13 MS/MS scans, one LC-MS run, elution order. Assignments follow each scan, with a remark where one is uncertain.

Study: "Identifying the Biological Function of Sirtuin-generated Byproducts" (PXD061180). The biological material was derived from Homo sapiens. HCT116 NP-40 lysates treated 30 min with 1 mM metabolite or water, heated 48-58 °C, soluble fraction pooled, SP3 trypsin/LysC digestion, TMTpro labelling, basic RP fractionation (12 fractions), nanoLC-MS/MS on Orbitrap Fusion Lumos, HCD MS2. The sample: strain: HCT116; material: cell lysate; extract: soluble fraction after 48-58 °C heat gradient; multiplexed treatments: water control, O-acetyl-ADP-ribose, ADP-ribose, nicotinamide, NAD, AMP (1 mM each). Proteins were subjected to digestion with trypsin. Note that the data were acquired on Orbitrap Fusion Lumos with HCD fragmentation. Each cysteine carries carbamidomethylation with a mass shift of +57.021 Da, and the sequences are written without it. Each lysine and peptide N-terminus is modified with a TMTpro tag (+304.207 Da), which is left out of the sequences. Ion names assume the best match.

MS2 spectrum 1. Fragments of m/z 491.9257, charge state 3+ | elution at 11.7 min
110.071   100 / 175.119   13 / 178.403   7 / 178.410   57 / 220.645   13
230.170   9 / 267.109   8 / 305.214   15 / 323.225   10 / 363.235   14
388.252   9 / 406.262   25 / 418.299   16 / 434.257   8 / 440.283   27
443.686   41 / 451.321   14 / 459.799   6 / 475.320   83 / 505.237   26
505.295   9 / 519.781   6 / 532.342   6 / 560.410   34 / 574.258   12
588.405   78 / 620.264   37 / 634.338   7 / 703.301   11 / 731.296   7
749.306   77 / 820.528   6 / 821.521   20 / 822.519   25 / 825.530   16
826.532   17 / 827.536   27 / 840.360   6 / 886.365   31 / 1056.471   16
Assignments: H immonium = 110.071; b2 = 475.320; b3 = 588.405; y6 = 749.306; y7++ = 443.686; y5 = 620.264; a3 = 560.410; y7 = 886.365; y4 = 505.237; y9 = 1056.471; b1 = 418.299; tag ion = 305.214; b4++ = 363.235; y1 = 175.119; int HE = 267.109; y6-H2O = 731.296
Sequence: LGIHEDS[+27.9949]TNR
Conf.: 0.55
Close rivals: LGIHEDST[+27.9949]NR [0.30]

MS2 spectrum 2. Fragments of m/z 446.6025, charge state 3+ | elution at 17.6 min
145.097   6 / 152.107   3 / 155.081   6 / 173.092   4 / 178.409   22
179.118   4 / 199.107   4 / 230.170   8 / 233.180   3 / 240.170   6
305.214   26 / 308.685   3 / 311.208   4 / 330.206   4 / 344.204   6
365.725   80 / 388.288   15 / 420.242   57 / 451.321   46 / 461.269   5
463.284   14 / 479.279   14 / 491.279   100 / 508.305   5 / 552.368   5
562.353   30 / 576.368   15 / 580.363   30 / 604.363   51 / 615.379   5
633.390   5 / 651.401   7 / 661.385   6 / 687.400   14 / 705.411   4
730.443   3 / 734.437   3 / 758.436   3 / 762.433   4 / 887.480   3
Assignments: b2 = 491.279; b1 = 420.242; b3 = 604.363; y1 = 451.321; y2-H2O = 562.353; y2 = 580.363; tag ion = 305.214; a3 = 576.368; a2 = 463.284; b4 = 687.400; y3 = 651.401; int T[-18.0106]A = 155.081; y3-H2O = 633.390; y4 = 734.437; a5 = 730.443; b5 = 758.436; b6 = 887.480
Sequence: DALT[-18.0106]AEK
Conf.: 0.85
Mods: dehydration on T4 | Formula: C47[13C]14H102N10[15N]4O18 | Explained intensity: 65%

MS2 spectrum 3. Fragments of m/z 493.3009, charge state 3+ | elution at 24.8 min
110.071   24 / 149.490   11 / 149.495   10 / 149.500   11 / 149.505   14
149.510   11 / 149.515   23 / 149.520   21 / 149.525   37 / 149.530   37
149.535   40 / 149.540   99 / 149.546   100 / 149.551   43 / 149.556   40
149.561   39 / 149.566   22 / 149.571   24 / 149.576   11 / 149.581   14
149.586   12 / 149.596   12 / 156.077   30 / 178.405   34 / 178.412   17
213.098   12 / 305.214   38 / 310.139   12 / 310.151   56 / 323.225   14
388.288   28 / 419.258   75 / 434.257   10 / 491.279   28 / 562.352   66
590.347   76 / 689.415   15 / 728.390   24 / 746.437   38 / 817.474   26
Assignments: b3 = 590.347; y2 = 562.352; b5 = 746.437; tag ion = 305.214; b2 = 491.279; b6 = 817.474; b4 = 689.415; b1 = 434.257
Sequence: EGVVGAVE[-18.0106]K
Conf.: 0.90
Mods: dehydration on E8 | Formula: C54[13C]14H114N12[15N]4O19 | Explained intensity: 24%

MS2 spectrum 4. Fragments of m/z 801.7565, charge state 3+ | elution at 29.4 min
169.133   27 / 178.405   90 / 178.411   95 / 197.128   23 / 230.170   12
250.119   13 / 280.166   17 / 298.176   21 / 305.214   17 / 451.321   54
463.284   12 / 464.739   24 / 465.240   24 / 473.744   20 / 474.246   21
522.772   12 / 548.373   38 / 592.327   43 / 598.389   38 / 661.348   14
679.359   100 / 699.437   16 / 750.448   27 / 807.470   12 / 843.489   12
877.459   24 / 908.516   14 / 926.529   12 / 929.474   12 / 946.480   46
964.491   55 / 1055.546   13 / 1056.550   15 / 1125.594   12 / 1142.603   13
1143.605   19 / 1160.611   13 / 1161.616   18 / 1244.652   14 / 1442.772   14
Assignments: none
Sequence: no confident match

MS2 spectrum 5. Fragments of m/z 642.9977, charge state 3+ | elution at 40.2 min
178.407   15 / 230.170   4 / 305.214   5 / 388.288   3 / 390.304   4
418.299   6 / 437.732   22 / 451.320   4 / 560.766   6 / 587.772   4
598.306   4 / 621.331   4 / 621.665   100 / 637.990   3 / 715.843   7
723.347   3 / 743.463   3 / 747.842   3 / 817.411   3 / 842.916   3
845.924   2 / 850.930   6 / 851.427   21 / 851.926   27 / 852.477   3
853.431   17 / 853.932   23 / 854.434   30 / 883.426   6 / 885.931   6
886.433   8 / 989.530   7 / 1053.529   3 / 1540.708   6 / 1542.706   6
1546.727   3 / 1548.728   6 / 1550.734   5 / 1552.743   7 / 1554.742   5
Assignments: prec-CH4SO+++ = 621.665; y5++ = 437.732; b6-CH4SO = 989.530; y7++ = 560.766; b1 = 418.299; tag ion = 305.214; y1 = 451.320; a1 = 390.304; b4-CH4SO = 743.463; b6 = 1053.529
Sequence: LM[+15.9949]IEMDGTENK, carrying a sodium ion in place of a proton (+21.982 Da) at an undetermined site
Conf.: 0.20
Close rivals: LMIEM[+15.9949]DGTENK, carrying a sodium ion in place of a proton (+21.982 Da) at an undetermined site [0.05]

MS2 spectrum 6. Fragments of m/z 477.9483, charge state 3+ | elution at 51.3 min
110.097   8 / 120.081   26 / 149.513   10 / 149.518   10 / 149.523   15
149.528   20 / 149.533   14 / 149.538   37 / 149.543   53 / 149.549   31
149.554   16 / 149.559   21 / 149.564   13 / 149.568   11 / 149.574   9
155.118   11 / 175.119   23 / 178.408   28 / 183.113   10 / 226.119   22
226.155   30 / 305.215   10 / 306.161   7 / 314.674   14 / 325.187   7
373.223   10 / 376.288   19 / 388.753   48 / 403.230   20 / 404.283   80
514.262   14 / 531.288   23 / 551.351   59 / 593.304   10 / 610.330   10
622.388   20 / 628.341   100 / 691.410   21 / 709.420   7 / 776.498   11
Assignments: y5 = 628.341; b1 = 404.283; b2 = 551.351; F immonium = 120.081; y1 = 175.119; y4 = 531.288; int PQ = 226.119; b4 = 691.410; b3 = 622.388; y3 = 403.230; a1 = 376.288; y4-NH3 = 514.262; y5++ = 314.674; int S[-18.0106]L-CO = 155.118; tag ion = 305.215; y5-H2O = 610.330; int S[-18.0106]L = 183.113; int PQV = 325.187; y5-NH3++ = 306.161
Sequence: VFAS[-18.0106]LPQVER
Conf.: 0.70

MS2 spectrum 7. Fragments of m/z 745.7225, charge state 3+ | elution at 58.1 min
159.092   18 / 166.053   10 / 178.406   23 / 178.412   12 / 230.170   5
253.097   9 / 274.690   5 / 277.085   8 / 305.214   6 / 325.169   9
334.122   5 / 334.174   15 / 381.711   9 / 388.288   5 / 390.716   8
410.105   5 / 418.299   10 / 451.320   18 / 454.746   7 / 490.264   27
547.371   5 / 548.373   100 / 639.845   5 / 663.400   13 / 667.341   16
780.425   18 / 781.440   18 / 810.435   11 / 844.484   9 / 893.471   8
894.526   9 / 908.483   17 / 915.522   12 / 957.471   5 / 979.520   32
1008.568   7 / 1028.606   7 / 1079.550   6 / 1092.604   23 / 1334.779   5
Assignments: y2 = 548.373; b6 = 979.520; b7 = 1092.604; b4 = 780.425; y1 = 451.320; W immonium = 159.092; b5 = 908.483; b3 = 667.341; y3 = 663.400; b6-CH4SO = 915.522; b5-CH4SO = 844.484; b7-CH4SO = 1028.606; tag ion = 305.214; int MM[+31.9898]D = 410.105; y5 = 957.471; y2++ = 274.690
Sequence: M[+15.9949]NTLQAIWMM[+31.9898]DPK
Conf.: 0.50
Close rivals: M[+15.9949]NTLQAIWM[+31.9898]MDPK [0.40]

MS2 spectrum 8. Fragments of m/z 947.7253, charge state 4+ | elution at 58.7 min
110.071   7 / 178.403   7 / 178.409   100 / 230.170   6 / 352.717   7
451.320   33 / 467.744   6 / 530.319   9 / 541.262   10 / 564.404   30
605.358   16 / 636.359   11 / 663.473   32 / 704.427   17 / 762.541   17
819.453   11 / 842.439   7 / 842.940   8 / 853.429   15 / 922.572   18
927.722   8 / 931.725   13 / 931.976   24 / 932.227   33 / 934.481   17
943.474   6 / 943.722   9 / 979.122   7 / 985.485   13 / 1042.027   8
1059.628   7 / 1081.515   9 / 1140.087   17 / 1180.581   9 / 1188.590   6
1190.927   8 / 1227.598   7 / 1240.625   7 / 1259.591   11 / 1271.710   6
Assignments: prec-CH4SO++++ 2nd isotope = 932.227; y1 = 451.320; y3 = 663.473; y2 = 564.404; prec-CH4SO++++ isotope = 931.976; y5 = 922.572; y4 = 762.541; b4 = 704.427; b6 = 934.481; y17++ = 1140.087; b3 = 605.358; y12++ = 853.429; y14++ = 985.485; prec-CH4SO++++ = 931.725; y8++ = 636.359; b5 = 819.453; b7 = 1081.515; y6++ = 530.319; prec-NH3++++ isotope = 943.722; b8 = 1180.581; y15++ = 1042.027; y19++ = 1240.625; y6 = 1059.628; H immonium = 110.071; y8 = 1271.710; prec-NH3++++ = 943.474; y18-NH3++ = 1188.590
Sequence: SNVVDDM[+15.9949]VQSNPVLYTPGEEPDHCVVIK, carrying a sodium ion in place of a proton (+21.982 Da) at an undetermined site
Conf.: 0.90

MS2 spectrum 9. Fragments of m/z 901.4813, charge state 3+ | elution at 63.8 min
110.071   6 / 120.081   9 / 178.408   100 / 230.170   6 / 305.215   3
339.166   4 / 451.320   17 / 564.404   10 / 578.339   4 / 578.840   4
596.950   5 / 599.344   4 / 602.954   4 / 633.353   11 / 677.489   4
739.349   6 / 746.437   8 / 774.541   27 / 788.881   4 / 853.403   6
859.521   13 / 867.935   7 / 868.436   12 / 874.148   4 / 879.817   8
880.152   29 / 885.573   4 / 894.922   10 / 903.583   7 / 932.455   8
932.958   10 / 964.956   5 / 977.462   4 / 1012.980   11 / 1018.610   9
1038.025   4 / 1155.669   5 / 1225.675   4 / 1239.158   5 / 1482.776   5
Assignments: y4 = 774.541; y1 = 451.320; b5 = 859.521; b3 = 633.353; y2 = 564.404; y6 = 1018.610; b4 = 746.437; y5 = 903.583; H immonium = 110.071; y7 = 1155.669; b14++ = 964.956; y7++ isotope = 578.840; y7++ = 578.339; y5-H2O = 885.573; y3 = 677.489; tag ion = 305.215
Sequence: NVDLLSDM[+15.9949]VQ[-17.0265]EHDEPILK
Conf.: 0.70

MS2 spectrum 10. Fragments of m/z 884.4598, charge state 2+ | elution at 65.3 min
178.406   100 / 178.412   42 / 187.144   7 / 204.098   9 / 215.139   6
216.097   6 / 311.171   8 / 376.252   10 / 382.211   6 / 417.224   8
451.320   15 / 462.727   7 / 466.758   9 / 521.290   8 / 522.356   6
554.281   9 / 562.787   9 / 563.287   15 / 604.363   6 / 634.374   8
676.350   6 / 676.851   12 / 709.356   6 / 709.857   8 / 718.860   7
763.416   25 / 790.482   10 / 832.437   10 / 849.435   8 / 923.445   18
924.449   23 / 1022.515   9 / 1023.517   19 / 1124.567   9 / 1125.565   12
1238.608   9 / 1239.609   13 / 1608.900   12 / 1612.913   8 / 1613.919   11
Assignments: b4 = 763.416; b5 = 923.445; b6 = 1022.515; y2 = 204.098; b3 = 634.374; b2 = 521.290
Sequence: SELECVTNITLAN
Conf.: 0.90
Mods: only the fixed ones | Formula: C68[13C]7H127N17[15N]2O27S | Explained intensity: 15%

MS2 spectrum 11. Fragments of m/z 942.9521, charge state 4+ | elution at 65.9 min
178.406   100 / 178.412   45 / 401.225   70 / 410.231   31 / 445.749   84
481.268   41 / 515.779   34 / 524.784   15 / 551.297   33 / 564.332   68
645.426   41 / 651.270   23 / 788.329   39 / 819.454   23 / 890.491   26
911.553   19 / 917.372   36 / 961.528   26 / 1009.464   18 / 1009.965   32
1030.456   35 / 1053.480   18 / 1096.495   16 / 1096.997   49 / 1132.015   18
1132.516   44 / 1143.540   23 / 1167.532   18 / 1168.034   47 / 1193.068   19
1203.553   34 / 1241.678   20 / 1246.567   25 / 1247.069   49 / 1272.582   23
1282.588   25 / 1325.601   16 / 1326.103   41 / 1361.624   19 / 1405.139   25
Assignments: b3 = 564.332; y25++ isotope = 1247.069; y23++ isotope = 1168.034; y22++ isotope = 1132.516; y27++ isotope = 1326.103; y6 = 788.329; y7 = 917.372; y8 = 1030.456; y19++ isotope = 1009.965; b7 = 890.491; b8 = 961.528; y25++ = 1246.567; y10 = 1272.582; b6 = 819.454; y9 = 1143.540; y5 = 651.270; y19++ = 1009.464; y22++ = 1132.015; y23++ = 1167.532; y21++ = 1096.495; y27++ = 1325.601
Sequence: STAPSAAASASASAAASSPAGGGAEALELLEHCGVCR with a sodium ion in place of a proton (+21.982 Da); the site is not settled
Conf.: 0.40

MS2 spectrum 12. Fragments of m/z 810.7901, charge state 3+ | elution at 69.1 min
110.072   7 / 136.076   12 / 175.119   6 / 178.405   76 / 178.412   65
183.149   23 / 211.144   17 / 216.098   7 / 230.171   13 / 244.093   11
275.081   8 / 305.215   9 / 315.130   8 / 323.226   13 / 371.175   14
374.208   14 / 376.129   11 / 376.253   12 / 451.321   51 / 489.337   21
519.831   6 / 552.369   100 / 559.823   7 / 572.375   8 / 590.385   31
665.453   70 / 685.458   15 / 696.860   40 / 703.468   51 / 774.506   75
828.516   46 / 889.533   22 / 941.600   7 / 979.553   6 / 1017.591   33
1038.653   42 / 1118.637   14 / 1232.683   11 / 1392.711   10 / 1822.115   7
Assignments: y2 = 552.369; b5 = 774.506; y3 = 665.453; y1 = 451.321; b4 = 703.468; y4 = 828.516; y6 = 1038.653; b7 = 1017.591; b3 = 590.385; int PL-CO = 183.149; b6 = 889.533; b2 = 489.337; int PL = 211.144; b4-H2O = 685.458; int CPL = 371.175; int PLY = 374.208; b8 = 1118.637; b1 = 376.253; Y immonium = 136.076; int TNC = 376.129; int N[+0.9840]Q = 244.093; b9 = 1232.683; b10 = 1392.711; tag ion = 305.215; int AN[+0.9840]Q = 315.130; b3-H2O = 572.375; int NC = 275.081; int TN = 216.098; y5 = 941.600; y6++ = 519.831
Sequence: AITIAN[+0.9840]QTNCPLYITK
Conf.: 0.99
Mods: deamidation on N6 | Formula: C96[13C]14H182N22[15N]4O32S | Explained intensity: 76%

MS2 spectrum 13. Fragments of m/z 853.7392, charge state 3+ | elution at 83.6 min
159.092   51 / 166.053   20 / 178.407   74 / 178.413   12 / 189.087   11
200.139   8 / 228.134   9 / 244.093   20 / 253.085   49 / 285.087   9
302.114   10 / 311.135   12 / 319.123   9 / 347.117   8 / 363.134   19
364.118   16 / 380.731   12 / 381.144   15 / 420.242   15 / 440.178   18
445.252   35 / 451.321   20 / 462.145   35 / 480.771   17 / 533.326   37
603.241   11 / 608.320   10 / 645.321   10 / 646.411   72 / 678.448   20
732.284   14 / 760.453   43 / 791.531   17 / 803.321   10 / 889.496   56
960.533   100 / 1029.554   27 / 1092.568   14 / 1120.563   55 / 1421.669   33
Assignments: b6 = 960.533; b3 = 646.411; b5 = 889.496; b7 = 1120.563; W immonium = 159.092; y2 = 253.085; b4 = 760.453; b2 = 533.326; int CWD = 462.145; b9 = 1421.669; y1 = 166.053; int NE = 244.093; y3-H2O = 363.134; y3-NH3 = 364.118; b1 = 420.242; y3 = 381.144; a7 = 1092.568; y2-CH4SO = 189.087; int WD = 302.114; int SSSG = 319.123; int IN = 228.134; int IN-CO = 200.139; int CW = 347.117
Sequence: DLINEACWDISSSGVNLQSM[+15.9949]
Conf.: 0.99
Mods: oxidation on M20 | Formula: C101[13C]7H172N26[15N]2O39S2 | Explained intensity: 68%